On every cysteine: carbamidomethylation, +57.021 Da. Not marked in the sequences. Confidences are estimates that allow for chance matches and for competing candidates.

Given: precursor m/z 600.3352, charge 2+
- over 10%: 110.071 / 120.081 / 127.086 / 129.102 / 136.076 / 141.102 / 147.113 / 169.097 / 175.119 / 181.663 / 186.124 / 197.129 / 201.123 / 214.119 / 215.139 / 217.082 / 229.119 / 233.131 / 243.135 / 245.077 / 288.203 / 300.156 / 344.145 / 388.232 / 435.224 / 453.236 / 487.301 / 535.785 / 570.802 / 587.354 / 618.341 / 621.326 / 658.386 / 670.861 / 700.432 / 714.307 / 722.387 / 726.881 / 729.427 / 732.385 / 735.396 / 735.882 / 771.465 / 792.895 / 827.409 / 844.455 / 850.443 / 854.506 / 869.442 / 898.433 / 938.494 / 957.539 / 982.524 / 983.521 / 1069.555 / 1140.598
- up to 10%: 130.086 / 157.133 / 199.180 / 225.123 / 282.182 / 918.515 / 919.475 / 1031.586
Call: EILDAAGELLR, probability 99%
Mods: none
Chemical formula: C52H90N14O18
Monoisotopic mass: 1198.6558 Da
Intensity explained: 37%
Backbone bonds with an ion: 7 of 10
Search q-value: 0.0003
From protein: HTH-type transcriptional repressor SmtB (smtB, P9WMI5)
Neutral mass: 1198.656 Da
Order taken from the database: E1-I2, G7-L9
Fragment ions: y1 (175.119); a2 (215.139); b2-H2O (225.123); b2 (243.135); y2 (288.203); int LDA (300.156); b4-H2O (453.236); y5 (587.354); y6 (658.386); y7 (729.427); y8 (844.455); y9 (957.539)

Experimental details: The sample originates from Mycobacterium tuberculosis H37Rv. The protease here was trypsin. Mass spectrometer: Orbitrap Eclipse.